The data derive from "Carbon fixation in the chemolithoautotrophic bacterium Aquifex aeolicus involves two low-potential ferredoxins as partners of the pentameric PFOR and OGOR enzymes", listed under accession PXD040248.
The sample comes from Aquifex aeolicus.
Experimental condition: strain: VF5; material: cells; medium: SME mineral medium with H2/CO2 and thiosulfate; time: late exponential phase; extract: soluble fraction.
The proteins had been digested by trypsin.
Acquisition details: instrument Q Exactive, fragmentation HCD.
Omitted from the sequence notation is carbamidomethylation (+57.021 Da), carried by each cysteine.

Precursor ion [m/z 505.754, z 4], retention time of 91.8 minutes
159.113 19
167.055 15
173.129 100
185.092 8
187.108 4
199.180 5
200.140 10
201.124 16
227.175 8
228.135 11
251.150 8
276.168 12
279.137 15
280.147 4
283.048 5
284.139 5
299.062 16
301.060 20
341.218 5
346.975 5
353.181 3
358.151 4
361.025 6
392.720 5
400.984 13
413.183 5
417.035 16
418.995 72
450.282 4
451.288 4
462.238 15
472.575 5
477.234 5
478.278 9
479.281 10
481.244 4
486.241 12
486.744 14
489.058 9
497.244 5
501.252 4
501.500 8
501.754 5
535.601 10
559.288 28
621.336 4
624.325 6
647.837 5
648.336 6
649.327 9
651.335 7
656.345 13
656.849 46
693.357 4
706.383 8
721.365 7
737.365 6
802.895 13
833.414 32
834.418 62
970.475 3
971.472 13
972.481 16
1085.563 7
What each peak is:
mz,ion
462.238,y3 +WEK
559.288,y4 +P
280.147,y4(2+)
624.325,y10(2+)
721.365,y12(2+) +GH
481.244,y12(3+)
802.895,y13(2+) +Y
535.601,y13(3+)
501.252,p-18(4+)
501.500,p-17(4+)
501.754,p-17(4+) isotope
Candidate sequences:
1) QTSVYGHFGKENLPWEK, probability 85%
Modifications: none; Molecular formula: C93H134N24O27; Share of listed intensity explained: 13%; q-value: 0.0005; From protein: S-adenosylmethionine synthase (metK, O67222); Protein positions: 348-364; Organism: Aquifex aeolicus; Observed mass: 2018.987 Da; Order taken from the database: Q1-V4, G6-H7, F8-L13, W15-K17